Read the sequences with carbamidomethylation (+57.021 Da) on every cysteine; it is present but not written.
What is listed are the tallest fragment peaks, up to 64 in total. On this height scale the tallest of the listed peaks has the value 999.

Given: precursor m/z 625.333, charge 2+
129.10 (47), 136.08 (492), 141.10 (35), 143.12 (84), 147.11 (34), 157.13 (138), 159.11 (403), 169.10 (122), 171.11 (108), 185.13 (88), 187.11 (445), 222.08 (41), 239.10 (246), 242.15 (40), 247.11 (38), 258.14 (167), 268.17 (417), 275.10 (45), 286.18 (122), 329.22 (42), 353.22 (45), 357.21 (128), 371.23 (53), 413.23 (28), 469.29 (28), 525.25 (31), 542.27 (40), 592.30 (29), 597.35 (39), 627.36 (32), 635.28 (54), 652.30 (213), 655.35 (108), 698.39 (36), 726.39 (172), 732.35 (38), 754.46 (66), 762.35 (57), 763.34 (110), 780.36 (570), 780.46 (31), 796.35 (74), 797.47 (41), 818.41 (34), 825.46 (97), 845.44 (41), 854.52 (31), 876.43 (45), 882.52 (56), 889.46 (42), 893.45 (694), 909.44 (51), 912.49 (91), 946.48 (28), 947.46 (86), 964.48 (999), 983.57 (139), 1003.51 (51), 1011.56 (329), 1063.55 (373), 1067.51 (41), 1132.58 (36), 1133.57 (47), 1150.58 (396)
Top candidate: VSVALQRQEYG
ID confidence: very strong
Could also be: -
PTMs: none | Molecular formula: C54H88N16O18 | Bond coverage: 9 of 10 | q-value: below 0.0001 | Species: Trichoplusia ni | Measured neutral mass: 1248.651 Da | Order not shown by the fragments: Y10-G11
Identified fragments: Imm-Y (136.08), internal VA-CO (143.12), internal AL-CO (157.13), a2 (159.11), b2-H2O (169.10), internal VA (171.11), internal AL (185.13), b2 (187.11), y2 (239.10), internal LQ (242.15), internal SVA (258.14), b3-H2O (268.17), b3 (286.18), a4 (329.22), b4 (357.21), internal SVAL (371.23), internal ALQR (469.29), internal QRQE (542.27), y5-NH3 (635.28), y5 (652.30), b7 (754.46), y6-H2O (762.35), y6-NH3 (763.34), y6 (780.36), a8 (854.52), y7-NH3 (876.43), b8 (882.52), y7 (893.45), y8-NH3 (947.46), y8 (964.48), a9 (983.57), b9 (1011.56), y9 (1063.55), y10-H2O (1132.58), y10-NH3 (1133.57), y10 (1150.58)

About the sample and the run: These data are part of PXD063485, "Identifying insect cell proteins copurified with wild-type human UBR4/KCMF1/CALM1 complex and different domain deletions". The sample under study is from Trichoplusia ni. Digest: trypsin. Acquired on Orbitrap Exploris 480 with HCD.